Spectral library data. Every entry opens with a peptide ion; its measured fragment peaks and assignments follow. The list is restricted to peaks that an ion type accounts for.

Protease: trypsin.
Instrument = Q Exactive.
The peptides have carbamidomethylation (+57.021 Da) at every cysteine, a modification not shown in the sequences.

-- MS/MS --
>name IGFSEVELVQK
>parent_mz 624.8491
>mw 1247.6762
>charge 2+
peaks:
931.51[10000] (y8)
1135.60[8864] (y10)
715.44[6265] (y6)
616.37[5114] (y5)
275.17[5059] (y2)
374.24[4978] (y3)
258.14[4927] (y2-NH3)
171.11[4765] (b2)
844.48[4439] (y7)
487.33[4230] (y4)
274.12[3374] (int GFS-H2O)
257.16[3050] (y2-H2O)
1078.58[2333] (y9)
445.19[2154] (int SEVE)
342.20[2023] (int VEL)
292.13[1595] (int GFS)
316.15[1574] (int SEV)
762.37[1433] (b7)
318.18[1201] (b3)
364.15[1058] (int FSE)
471.25[1045] (int EVEL)
358.16[1003] (int EVE)
346.14[975] (int FSE-H2O)
826.47[968] (y7-H2O)
744.35[888] (b7-H2O)
421.17[763] (int GFSE)
387.20[746] (b4-H2O)
Confidence in the match: 99%

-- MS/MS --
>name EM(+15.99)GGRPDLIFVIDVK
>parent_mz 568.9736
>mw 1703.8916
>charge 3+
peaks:
246.18[10000] (y2)
741.30[9220] (b7-H2O)
720.43[7159] (y6)
854.38[6412] (b8-H2O)
474.29[4313] (y4)
361.20[3071] (y3)
259.07[3041] (b2-H2O)
967.47[2970] (b9-H2O)
483.23[2838] (b5-CH4SO)
573.36[2544] (y5)
262.09[2543] (int M(+15.99)GG)
985.49[2452] (b9)
213.09[2069] (b2-CH4SO)
328.19[2054] (int VID)
714.91[1375] (y13^2)
228.17[1227] (y2-H2O)
759.31[797] (b7)
833.51[731] (y7)
872.39[679] (b8)
326.17[678] (int PDL)
Confidence in the match: 99%

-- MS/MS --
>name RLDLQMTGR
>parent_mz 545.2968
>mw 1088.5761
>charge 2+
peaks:
536.78[10000] (precursor-NH3^2)
705.37[9573] (y6)
385.22[8639] (b3)
175.12[7502] (y1)
933.48[4477] (y8)
626.36[4379] (b5)
820.40[3738] (y7)
158.09[3465] (y1-NH3)
757.40[2737] (b6)
915.47[1940] (b8)
215.11[1884] (y2-NH3)
729.41[1836] (a6)
368.20[1823] (b3-NH3)
498.30[1821] (b4)
157.11[1729] (y1-H2O)
316.16[1664] (y3-NH3)
609.34[1644] (b5-NH3)
916.47[1469] (y8-NH3)
464.23[1409] (y4)
536.29[1404] (precursor-H2O^2)
858.45[1219] (b7)
Confidence in the match: 99%

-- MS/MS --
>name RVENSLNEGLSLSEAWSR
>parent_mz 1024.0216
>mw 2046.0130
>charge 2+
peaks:
1015.50[10000] (precursor-NH3^2)
1015.01[3468] (precursor-H2O^2)
1528.74[2929] (b14)
175.12[2812] (y1)
519.27[2548] (y4)
1105.56[2149] (y10)
942.46[1954] (b8)
385.22[1778] (b3)
1662.81[1431] (y15)
159.09[1230] (Imm-W)
245.13[996] (y2-NH3)
262.15[838] (y2)
1112.57[783] (b10)
699.38[717] (b6)
1890.93[673] (y17)
1548.76[661] (y14)
935.46[647] (y8)
1312.69[625] (b12)
735.35[582] (y6)
1199.60[551] (b11)
201.12[551] (int SL)
171.11[521] (int GL)
1234.60[501] (y11)
813.42[495] (b7)
1348.65[486] (y12)
914.46[474] (a8)
999.49[466] (b9)
1511.72[439] (b14-NH3)
158.09[438] (y1-NH3)
1645.77[429] (y15-NH3)
1217.59[420] (y11-NH3)
431.20[390] (y3-NH3)
Confidence in the match: 99%

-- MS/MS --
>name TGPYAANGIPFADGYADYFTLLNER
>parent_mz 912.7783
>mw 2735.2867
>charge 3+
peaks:
892.49[10000] (y7)
745.42[9604] (y6)
1170.58[8599] (y9)
1241.62[7021] (y10)
418.21[6787] (y3)
531.29[6758] (y4)
845.42[6284] (b9)
1055.55[5957] (y8)
431.19[5840] (int PFAD)
644.37[5122] (y5)
828.40[4373] (b9-NH3)
175.12[4368] (y1)
217.13[3916] (int PF-CO)
245.13[3550] (int PF)
316.17[2942] (int PFA)
827.41[2742] (b9-H2O)
488.21[2720] (int PFADG)
715.30[2330] (b8-NH3)
817.42[1914] (a9)
401.18[1819] (b4-H2O)
1461.70[1772] (y12)
732.33[1693] (b8)
233.13[1646] (int PY-CO)
304.16[1639] (y2)
714.32[1617] (b8-H2O)
1577.73[1541] (y13 13C)
490.23[1500] (b5)
1333.63[1465] (b14 13C)
472.22[1462] (b5-H2O)
1576.73[1404] (y13)
332.16[1368] (int PYA)
543.26[1316] (b6-H2O)
561.27[1316] (b6)
193.10[1295] (int GY-CO)
658.28[1285] (b7-NH3)
1332.62[1285] (b14)
261.12[1281] (int PY)
244.09[1273] (int NE)
251.10[1254] (int DY-CO)
215.14[1102] (int TL)
350.14[1042] (int YAD)
228.13[966] (a3)
221.09[932] (int GY)
171.11[920] (int GI)
651.28[919] (int PFADGY)
318.15[911] (int GPY)
197.13[889] (int TL-H2O)
514.26[874] (y4-NH3)
407.16[867] (int ADGY)
1404.69[866] (y11)
336.12[838] (int DGY)
1089.53[800] (b11)
1223.60[762] (y10-H2O)
187.14[755] (int TL-CO)
279.10[746] (int DY)
256.13[745] (b3)
211.14[728] (int IP)
187.07[721] (int AD)
235.11[721] (int YA)
675.31[713] (b7)
574.26[712] (int PYAANG)
183.15[707] (int IP-CO)
Confidence in the match: 99%